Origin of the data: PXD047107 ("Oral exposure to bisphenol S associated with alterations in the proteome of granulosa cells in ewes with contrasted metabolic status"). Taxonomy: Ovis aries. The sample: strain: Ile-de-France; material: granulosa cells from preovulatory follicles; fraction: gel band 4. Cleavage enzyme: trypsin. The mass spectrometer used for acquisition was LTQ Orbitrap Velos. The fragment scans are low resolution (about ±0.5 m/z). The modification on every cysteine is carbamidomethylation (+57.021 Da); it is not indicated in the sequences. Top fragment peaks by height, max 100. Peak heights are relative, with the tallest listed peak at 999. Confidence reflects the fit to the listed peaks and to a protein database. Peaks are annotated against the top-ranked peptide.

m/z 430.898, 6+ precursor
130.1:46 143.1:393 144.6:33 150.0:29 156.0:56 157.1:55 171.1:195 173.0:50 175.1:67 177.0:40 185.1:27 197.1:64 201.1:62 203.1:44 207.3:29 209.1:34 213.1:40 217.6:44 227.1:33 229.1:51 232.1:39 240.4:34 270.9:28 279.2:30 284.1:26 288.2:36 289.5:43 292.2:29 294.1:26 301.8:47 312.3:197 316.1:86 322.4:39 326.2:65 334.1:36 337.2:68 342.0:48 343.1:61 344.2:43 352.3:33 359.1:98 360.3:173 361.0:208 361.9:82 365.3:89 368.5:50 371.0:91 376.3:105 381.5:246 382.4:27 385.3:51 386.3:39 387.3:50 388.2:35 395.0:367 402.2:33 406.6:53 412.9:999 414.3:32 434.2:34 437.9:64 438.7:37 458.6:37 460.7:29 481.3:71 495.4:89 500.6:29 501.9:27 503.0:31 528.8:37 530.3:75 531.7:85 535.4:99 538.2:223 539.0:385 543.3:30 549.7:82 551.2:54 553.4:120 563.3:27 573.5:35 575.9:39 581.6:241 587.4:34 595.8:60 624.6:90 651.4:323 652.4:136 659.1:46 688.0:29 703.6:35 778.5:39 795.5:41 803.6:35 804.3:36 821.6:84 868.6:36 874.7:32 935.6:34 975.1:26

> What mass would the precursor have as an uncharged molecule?
The neutral mass is 2579.344 Da, from (m/z − 1.00728) × 6.

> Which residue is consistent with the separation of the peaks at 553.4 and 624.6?
gap=71.2; residue=alanine (A); residue mass=71.0

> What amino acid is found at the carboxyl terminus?
Arginine, i.e. R.

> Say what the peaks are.
a2	143.1
b11^2 or y9^2	539.0
y6^2	381.5
b2	171.1
y4	553.4
y4-18	535.4
y5	624.6
b4	365.3
y8^2	495.4
b8	821.6
y2	288.2
y7	874.7

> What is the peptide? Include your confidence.
* AVGHLDDLPGTLSDLSDLHAHKLR (0.99)

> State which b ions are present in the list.
b2, b4 and b8.

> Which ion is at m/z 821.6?
Ion b8 is the peak at m/z 821.6: the first 8 residues (AVGHLDDL), charge 1+.